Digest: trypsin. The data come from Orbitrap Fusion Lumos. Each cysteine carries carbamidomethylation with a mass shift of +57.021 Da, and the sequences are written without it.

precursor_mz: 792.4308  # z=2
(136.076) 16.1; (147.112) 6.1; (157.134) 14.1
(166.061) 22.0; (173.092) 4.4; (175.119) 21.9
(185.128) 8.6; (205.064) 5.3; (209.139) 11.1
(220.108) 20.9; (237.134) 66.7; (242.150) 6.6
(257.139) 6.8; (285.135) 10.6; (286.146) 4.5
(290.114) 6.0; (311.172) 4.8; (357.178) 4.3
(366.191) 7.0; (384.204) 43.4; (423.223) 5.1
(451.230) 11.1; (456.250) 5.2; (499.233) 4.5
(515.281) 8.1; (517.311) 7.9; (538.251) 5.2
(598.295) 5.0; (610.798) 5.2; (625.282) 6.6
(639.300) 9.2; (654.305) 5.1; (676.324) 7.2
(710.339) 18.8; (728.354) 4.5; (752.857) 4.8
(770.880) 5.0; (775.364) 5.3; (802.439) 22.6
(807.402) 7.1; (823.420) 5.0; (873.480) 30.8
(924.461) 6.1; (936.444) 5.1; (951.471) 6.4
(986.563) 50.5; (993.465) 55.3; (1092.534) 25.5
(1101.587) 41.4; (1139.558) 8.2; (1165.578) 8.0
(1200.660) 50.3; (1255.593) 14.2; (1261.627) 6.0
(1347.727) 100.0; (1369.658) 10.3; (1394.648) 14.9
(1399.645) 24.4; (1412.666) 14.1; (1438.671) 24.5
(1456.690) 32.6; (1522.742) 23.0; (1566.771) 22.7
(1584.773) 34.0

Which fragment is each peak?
{"175.119": "y1+ +R", "517.311": "y4+ +TIQ", "802.439": "y7+ +GVE", "873.480": "y8+ +A", "986.563": "y9+ +L", "1101.587": "y10+ +D", "1200.660": "y11+ +V", "1347.727": "y12+ +F", "237.134": "b2+ +VH", "384.204": "b3+ +F", "598.295": "b5+ +VD", "366.191": "b3-H2O+", "209.139": "a2+", "257.139": "int(HF-CO)", "285.135": "int(HF)", "357.178": "int(DLAG)", "499.233": "int(HFVD)"}

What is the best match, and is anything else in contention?
VHFVDLAGVETIQR 0.99
Probable second peptide in the scan: AIGSYVGENLEFER/2 at m/z 792.39, with b2+ 185.128, b3+ 242.150, y3+ 451.230, y6+ 807.402, y7+ 936.444, y8+ 993.465, y9+ 1092.534, y10+ 1255.593, y12+ 1399.645